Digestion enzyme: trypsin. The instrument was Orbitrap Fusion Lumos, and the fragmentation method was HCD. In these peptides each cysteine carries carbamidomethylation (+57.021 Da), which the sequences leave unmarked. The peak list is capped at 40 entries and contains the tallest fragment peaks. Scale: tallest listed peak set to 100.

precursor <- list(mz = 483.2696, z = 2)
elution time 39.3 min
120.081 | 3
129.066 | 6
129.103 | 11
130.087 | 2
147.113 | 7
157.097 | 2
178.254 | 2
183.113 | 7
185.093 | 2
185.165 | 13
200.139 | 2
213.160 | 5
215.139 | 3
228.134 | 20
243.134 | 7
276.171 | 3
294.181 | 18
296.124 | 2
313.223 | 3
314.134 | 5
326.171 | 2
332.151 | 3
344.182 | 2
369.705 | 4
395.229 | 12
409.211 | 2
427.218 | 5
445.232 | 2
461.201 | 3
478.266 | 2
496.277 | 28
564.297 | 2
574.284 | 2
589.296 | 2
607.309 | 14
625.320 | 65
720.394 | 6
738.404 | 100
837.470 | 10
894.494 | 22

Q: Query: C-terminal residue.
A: The residue is lysine (K).

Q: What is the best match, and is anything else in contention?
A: AGVIETTFK, very strong

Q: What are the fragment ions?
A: 738.404 y6 | 625.320 y5 | 496.277 y4 | 894.494 y8 | 228.134 b3 | 294.181 y2 | 607.309 y5-H2O | 185.165 int VI-CO | 395.229 y3 | 129.103 y1-H2O | 837.470 y7 | 243.134 int IE | 147.113 y1 | 720.394 y6-H2O | 129.066 b2 | 213.160 int VI | 369.705 y6++ | 215.139 int IE-CO | 276.171 y2-H2O | 120.081 Imm-F | 344.182 int IET | 445.232 int IETT | 478.266 y4-H2O | 157.097 int GV | 130.087 y1-NH3 | 326.171 int IET-H2O | 200.139 a3

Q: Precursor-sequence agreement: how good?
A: The calculated value is m/z 483.2687, and the resulting error is +1.8 ppm.

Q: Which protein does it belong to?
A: Ketol-acid reductoisomerase (NADP(+)) (ilvC, Q2RIS6), residues 177 to 185 (other genes whose proteins hold it: 2).